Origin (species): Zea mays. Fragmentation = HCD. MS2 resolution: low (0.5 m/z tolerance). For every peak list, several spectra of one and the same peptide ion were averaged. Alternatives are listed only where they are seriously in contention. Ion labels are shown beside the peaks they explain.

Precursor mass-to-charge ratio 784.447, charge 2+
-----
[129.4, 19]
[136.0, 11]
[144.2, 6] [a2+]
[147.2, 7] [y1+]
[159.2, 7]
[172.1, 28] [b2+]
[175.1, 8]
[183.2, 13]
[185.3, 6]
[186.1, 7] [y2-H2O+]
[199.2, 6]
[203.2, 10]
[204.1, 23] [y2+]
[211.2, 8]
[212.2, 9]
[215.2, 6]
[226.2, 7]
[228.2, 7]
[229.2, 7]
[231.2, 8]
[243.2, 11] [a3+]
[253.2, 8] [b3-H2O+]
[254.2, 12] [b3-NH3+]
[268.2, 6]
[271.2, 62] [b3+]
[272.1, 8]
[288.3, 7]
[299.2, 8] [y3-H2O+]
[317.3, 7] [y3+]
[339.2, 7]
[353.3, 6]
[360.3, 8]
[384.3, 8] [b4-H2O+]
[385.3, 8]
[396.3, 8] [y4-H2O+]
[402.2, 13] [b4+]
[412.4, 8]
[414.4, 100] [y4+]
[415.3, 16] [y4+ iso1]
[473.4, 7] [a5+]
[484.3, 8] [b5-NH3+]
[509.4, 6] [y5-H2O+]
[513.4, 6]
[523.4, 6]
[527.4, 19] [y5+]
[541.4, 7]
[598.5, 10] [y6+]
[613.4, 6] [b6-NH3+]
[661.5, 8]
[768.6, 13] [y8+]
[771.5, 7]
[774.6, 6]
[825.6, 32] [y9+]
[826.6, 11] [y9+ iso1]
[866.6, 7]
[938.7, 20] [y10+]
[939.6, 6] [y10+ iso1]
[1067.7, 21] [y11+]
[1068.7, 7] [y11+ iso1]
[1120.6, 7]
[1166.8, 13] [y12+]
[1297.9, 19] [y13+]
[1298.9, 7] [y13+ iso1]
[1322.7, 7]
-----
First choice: NGVMVEIGGLALPLGK (prob. 99%)
Chemical formula: C70H122N18O20S
Order not fixed by the main ion series: N1-G2, G9-L10